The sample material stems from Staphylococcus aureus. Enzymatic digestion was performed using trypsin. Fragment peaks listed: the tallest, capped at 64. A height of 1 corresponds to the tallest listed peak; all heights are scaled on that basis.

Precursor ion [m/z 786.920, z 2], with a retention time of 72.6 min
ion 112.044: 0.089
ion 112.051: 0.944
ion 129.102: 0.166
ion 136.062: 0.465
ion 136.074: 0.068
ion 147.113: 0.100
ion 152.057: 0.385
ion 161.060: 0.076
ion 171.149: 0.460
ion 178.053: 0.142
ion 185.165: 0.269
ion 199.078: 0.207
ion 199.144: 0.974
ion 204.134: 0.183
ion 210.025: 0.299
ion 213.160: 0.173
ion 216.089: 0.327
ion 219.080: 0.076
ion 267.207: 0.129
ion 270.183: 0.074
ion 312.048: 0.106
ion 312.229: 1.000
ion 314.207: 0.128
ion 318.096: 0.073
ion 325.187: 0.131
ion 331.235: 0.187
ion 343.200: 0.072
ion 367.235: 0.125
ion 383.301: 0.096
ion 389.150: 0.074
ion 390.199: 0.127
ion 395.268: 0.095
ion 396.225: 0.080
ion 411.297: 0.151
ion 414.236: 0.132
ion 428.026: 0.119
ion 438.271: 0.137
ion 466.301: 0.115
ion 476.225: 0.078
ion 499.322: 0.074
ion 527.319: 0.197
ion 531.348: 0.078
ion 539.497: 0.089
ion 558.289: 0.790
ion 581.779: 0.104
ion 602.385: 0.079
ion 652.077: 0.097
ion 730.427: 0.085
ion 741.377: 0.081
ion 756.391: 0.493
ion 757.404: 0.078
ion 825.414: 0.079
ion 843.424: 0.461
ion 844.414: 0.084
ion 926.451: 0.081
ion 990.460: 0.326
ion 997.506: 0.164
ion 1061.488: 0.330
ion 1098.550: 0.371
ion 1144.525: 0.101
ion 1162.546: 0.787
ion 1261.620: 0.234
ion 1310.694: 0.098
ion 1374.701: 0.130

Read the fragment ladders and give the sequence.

Since the precursor at m/z 786.920 has charge 2+, its neutral mass is 1571.825 Da.

Starting from water plus a proton (19.018), the y series reads from the C-terminus:
y1 147.113: +128.095 = K
y2 204.134: +57.021 = G
y? 390.199: +186.065 = a gap, perhaps W, or A + D, or E + G
y? 558.289: +168.090 = a gap, perhaps A + P
y? 756.391: +198.102 = a gap, perhaps P + T
y? 843.424: +87.033 = S
y? 990.460: +147.036 = M(+15.99)
y? 1061.488: +71.028 = A
y? 1162.546: +101.058 = T
y? 1261.620: +99.074 = V
y? 1374.701: +113.081 = L/I
MH+ exceeds the last y ion by 198.13, corresponding to a gap consistent with V + V

Take a proton (1.007) as the start and read the b series from the N-terminus:
b2 199.144: +198.137 = a gap consistent with V + V
b3 312.229: +113.085 = L/I
b4 411.297: +99.068 = V
b? 730.427: +319.130 = a gap of unknown composition

These steps get as far as [198.137]LVTAM[Oxidation]S[198.102][168.090][186.065]GK, leaving the gaps open. Leu and Ile weigh the same, so both are written L.

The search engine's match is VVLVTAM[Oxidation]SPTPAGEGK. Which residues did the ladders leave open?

VV weighs 198.137, for the gap of 198.137.
PT weighs 198.100, for the gap of 198.102.
PA weighs 168.090, for the gap of 168.090.
GE weighs 186.064, for the gap of 186.065.
Peptide mass: 1571.823 Da (calculated).

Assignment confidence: near certain, 99%
Labelled peaks: 129.102: y1-H2O | 147.113: y1 | 171.149: a2 | 185.165: internal VL-CO | 199.144: b2 | 204.134: y2 | 213.160: internal VL | 219.080: internal AM[Oxidation] | 312.229: b3 | 314.207: internal LVT | 383.301: a4 | 390.199: y4 | 411.297: b4 | 558.289: y6 | 581.779: y12++ | 730.427: b7 | 756.391: y8 | 825.414: y9-H2O | 843.424: y9 | 990.460: y10 | 1061.488: y11 | 1098.550: y12-CH4SO | 1144.525: y12-H2O | 1162.546: y12 | 1261.620: y13 | 1310.694: y14-CH4SO | 1374.701: y14